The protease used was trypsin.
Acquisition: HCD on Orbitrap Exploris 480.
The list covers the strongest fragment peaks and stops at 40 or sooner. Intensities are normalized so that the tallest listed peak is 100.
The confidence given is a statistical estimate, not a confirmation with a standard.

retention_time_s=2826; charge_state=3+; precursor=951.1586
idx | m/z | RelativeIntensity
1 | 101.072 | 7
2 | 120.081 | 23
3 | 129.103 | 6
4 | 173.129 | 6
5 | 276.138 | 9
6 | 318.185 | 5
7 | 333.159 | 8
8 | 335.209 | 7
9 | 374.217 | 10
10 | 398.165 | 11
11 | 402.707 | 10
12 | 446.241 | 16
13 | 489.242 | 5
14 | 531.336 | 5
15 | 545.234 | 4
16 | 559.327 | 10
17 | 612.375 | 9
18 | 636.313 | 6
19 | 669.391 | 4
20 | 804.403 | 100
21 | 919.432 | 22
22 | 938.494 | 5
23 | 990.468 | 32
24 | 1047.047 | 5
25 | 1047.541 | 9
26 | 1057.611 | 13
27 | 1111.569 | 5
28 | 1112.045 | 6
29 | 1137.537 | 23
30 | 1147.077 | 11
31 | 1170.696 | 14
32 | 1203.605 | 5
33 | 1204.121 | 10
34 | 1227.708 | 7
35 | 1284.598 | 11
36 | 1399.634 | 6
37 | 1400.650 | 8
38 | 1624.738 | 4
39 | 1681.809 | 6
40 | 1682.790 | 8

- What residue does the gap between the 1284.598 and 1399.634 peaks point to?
  Here the gap is 115.036, a match for aspartate (D) with its residue mass of 115.027.

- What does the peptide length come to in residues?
  The peptide has 26 residues.

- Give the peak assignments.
  y3 = 374.22, y4 = 489.24, y5 = 636.31, y7 = 804.40, y7^2 = 402.71, y8 = 919.43, y9 = 990.47, y10 = 1137.54, y11 = 1284.60, y12 = 1399.63, y14 = 1624.74, y19^2 = 1047.05, y20^2 = 1111.57, y21^2 = 1147.08, y22^2 = 1203.61, b3 = 318.19, b4 = 446.24, b5 = 559.33, b10 = 1057.61, b11 = 1170.70, b12 = 1227.71, a5 = 531.34, internal-FQ = 276.14, internal-GFQ = 333.16, imm Q = 101.07, imm F = 120.08, y19^2 13C = 1047.54

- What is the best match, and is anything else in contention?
  LGFQLAEGKLIGPQDFFADPAFDQAR
Assignment confidence: 0.99

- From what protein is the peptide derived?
  Fructose-1,6-bisphosphate aldolase/phosphatase (fbp, A0A1M6EZI1, Desulfofundulus thermosubterraneus), residues 293 to 318.